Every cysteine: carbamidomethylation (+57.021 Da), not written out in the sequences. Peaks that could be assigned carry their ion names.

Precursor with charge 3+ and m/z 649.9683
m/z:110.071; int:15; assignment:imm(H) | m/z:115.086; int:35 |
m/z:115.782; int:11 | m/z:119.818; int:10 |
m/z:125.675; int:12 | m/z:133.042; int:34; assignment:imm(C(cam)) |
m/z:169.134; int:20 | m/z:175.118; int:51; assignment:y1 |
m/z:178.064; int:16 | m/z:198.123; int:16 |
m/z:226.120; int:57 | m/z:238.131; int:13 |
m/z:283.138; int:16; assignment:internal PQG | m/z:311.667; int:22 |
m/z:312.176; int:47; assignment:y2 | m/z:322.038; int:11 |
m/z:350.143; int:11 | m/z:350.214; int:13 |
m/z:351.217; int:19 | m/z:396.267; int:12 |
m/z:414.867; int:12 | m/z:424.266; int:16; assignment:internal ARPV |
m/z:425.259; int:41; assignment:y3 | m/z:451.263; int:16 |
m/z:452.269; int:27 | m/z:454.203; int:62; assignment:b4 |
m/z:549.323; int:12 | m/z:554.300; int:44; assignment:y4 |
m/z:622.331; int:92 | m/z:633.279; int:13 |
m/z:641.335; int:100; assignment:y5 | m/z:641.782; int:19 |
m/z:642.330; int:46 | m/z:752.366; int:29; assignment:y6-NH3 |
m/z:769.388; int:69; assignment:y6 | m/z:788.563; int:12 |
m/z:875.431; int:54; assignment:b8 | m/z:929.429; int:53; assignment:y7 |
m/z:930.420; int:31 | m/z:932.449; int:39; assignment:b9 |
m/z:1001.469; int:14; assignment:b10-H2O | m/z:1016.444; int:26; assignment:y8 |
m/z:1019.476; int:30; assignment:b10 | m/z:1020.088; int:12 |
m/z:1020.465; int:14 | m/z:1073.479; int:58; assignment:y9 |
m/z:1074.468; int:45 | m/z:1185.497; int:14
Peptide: [Glu->pyro-Glu]-EDARPVPQGSCQSELHR
Posterior probability: 0.35
Observed mass: 1946.883 Da

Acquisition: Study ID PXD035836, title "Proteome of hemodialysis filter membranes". Sample from Homo sapiens. Recorded for this sample: material: hemodialysis membrane eluate; clinical group: end stage renal disease; treatment: hemodialysis; extract: chaotropic buffer elution; time: day 9; method: Orbitrap Exploris 480 with FAIMS. Digest: trypsin. Precursors were fragmented using HCD.